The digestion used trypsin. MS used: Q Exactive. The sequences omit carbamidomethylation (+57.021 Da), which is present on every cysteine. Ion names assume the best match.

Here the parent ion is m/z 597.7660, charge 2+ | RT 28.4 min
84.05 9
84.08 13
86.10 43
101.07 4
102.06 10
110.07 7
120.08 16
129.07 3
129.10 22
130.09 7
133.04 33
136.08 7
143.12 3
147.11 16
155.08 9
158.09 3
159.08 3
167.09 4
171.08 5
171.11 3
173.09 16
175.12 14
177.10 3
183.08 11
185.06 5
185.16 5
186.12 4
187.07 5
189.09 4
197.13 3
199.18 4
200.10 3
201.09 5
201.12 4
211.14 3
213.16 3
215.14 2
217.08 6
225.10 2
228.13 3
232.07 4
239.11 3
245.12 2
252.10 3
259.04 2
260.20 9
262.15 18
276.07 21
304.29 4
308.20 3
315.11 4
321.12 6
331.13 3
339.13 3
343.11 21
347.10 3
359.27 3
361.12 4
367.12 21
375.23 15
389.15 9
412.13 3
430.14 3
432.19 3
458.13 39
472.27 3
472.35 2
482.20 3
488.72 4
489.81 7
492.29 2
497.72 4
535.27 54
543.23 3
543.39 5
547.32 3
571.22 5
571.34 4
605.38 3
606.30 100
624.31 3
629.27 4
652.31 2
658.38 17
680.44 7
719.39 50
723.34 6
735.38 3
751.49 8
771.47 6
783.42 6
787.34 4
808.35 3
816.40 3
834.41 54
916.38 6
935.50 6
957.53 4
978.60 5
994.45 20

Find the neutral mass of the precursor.
The expression (m/z − 1.00728) × 2 evaluates to 1193.517 Da.

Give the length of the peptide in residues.
10 residues in total.

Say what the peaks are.
175.12 = y1 +R, 262.15 = y2 +S, 375.23 = y3 +L, 535.27 = y4 +C, 606.30 = y5 +A, 719.39 = y6 +L, 834.41 = y7 +D, 994.45 = y8 +C, 497.72 = y8(2+), 201.09 = b2 +EA, 361.12 = b3 +C, 158.09 = y1-NH3, 245.12 = y2-NH3, 816.40 = y7-H2O, 488.72 = y8-H2O(2+), 183.08 = b2-H2O, 343.11 = b3-H2O, 458.13 = b4-H2O, 571.22 = b5-H2O, 102.06 = a1, 173.09 = a2, 201.12 = internal LS, 232.07 = internal AC, 276.07 = internal CD, 347.10 = internal ACD, 389.15 = internal CDL, 432.19 = internal ACLS, 84.05 = Imm-E-H2O, 86.10 = Imm-L/I, 133.04 = Imm-C(cam)

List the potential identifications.
EACDLACLSR
P(correct): 0.99

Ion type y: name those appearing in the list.
y1, y2, y3, y4, y5, y6, y7 and y8.